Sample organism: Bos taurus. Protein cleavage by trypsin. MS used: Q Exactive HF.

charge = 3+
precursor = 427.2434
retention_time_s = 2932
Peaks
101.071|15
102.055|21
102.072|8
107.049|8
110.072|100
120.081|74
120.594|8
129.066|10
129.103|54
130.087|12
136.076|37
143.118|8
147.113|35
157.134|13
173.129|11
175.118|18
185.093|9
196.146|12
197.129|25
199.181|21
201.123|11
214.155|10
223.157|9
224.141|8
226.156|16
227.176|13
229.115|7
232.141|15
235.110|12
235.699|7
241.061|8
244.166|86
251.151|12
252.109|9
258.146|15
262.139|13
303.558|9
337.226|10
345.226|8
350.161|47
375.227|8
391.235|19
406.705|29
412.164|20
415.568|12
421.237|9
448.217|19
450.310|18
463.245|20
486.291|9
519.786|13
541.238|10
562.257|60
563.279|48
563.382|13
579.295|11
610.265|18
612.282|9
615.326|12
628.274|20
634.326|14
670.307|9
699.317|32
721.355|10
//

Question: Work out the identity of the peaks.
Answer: y1 175.118, y2 232.141, y4 448.217, y5 562.257, y6 699.317, y6^2+ 350.161, y7^2+ 406.705, y8^2+ 463.245, y9^2+ 519.786, b2-18 224.141, b3-18 337.226, b4-18 450.310, b5-18 563.382, a1 101.071, a2 214.155, prec-18^3+ 421.237, imm(E) 102.055, imm(H) 110.072

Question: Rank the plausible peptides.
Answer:
- QLILLHNSEGR, confident

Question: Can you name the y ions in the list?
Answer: y1, y2, y4, y5, y6, y7, y8 and y9.